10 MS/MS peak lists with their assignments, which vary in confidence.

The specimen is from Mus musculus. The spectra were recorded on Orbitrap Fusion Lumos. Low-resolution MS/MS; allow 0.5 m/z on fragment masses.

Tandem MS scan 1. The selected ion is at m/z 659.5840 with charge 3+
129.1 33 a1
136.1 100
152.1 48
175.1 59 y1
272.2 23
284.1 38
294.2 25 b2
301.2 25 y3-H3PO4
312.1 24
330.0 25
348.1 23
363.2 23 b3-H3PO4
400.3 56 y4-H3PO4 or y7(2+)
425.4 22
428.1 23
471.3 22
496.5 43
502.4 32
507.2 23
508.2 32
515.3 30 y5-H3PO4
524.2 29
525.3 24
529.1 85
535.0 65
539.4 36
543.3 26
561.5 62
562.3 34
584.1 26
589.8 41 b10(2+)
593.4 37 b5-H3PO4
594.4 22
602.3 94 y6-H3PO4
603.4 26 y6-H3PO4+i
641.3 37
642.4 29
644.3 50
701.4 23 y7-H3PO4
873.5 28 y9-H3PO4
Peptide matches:
1) RHS(+79.97)TEGEEGDVSDVGS(+79.97)R	60%
2) RHST(+79.97)EGEEGDVSDVGS(+79.97)R	25%
3) RHS(+79.97)TEGEEGDVS(+79.97)DVGSR	10%
The doubt is over which residue is modified.

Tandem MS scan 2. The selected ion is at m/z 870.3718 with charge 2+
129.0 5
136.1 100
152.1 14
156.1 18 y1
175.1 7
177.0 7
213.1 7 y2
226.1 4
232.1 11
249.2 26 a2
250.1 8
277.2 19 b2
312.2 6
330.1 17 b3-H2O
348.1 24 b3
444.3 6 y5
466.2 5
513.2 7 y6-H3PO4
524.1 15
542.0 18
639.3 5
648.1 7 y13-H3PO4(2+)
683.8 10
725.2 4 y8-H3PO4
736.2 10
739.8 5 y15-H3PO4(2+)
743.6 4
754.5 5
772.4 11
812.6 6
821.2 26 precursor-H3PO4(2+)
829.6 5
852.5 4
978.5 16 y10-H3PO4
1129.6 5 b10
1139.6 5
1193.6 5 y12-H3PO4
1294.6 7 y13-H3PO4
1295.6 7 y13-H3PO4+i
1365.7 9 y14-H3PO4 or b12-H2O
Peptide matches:
1) YLATSQPRPDS(+79.97)SGSGH	65%
2) YLATSQPRPDSS(+79.97)GSGH	20%
3) YLATSQPRPDSSGS(+79.97)GH	15%
The doubt is over which residue is modified.

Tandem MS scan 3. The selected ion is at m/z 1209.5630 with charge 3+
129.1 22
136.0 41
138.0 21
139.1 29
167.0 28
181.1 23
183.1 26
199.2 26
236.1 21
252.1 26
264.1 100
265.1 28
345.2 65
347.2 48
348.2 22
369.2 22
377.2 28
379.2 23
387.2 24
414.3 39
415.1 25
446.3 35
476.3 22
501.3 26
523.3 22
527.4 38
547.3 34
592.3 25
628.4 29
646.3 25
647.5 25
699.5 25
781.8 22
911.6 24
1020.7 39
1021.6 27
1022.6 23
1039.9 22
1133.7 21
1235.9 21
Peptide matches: no confident match

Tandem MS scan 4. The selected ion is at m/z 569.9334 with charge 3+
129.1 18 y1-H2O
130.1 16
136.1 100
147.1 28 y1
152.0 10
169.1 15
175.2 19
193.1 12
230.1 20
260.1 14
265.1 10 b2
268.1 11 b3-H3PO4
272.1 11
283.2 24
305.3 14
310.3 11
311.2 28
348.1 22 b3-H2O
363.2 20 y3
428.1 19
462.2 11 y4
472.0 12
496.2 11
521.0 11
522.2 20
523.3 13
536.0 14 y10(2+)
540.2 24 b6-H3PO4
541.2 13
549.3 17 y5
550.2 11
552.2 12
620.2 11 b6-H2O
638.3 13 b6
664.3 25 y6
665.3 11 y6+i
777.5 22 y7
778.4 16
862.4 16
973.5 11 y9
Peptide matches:
1) S(+79.97)PTGNTPPVIDSVSEK	85%
2) SPTGNT(+79.97)PPVIDSVSEK	5%
The doubt is over which residue is modified.

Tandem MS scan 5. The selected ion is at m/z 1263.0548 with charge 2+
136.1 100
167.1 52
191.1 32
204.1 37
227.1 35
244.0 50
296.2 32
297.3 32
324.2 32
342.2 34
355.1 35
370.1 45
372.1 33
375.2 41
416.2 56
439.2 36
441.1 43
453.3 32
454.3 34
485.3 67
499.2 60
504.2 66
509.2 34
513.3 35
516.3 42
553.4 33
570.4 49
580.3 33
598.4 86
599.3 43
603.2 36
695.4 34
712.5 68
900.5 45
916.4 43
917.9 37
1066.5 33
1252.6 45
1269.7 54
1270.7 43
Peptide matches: no peptide assigned

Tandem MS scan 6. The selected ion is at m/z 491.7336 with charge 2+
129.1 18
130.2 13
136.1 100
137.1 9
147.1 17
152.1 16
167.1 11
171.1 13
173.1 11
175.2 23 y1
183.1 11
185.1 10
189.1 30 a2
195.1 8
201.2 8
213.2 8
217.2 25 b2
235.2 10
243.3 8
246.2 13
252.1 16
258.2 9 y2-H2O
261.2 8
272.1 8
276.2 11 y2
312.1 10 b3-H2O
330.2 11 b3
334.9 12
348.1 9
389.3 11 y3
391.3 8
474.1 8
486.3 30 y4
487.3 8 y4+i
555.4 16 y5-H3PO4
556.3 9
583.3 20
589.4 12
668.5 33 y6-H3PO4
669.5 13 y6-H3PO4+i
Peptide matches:
1) SELS(+79.97)PITR	99%

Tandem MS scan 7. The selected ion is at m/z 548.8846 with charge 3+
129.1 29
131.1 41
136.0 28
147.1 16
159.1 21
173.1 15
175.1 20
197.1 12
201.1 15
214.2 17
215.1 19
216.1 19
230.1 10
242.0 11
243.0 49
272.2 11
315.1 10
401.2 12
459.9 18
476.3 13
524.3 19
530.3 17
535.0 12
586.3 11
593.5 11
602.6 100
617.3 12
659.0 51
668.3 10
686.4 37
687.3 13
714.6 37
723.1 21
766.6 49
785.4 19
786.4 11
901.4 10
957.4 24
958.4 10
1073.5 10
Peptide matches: no confident match

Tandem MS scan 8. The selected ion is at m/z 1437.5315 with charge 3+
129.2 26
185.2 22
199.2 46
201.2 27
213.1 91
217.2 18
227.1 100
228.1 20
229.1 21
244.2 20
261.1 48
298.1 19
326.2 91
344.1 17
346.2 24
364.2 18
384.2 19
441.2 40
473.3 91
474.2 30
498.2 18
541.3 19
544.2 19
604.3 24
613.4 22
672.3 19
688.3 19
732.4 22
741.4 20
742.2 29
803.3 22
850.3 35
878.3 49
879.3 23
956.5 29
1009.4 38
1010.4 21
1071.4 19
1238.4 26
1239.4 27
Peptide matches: not identified

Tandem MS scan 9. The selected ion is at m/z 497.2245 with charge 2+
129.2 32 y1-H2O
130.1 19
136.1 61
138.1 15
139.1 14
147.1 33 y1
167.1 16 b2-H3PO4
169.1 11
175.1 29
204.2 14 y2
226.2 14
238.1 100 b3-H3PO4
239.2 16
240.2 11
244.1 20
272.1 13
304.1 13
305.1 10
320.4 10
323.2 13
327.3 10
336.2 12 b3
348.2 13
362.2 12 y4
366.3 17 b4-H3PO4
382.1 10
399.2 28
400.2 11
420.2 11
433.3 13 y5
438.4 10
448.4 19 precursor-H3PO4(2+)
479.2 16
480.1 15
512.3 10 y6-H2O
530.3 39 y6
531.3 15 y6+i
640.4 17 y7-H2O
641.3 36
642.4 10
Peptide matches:
1) S(+79.97)PAQPAGTGK	99%

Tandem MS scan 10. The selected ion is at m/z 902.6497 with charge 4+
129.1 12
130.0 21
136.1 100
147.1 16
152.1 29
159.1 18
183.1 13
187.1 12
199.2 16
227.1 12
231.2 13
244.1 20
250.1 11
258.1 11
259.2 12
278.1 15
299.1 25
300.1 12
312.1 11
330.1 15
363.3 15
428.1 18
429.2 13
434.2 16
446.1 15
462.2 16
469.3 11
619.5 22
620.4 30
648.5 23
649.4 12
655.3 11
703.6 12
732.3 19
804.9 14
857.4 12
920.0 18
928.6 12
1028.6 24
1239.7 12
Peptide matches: unknown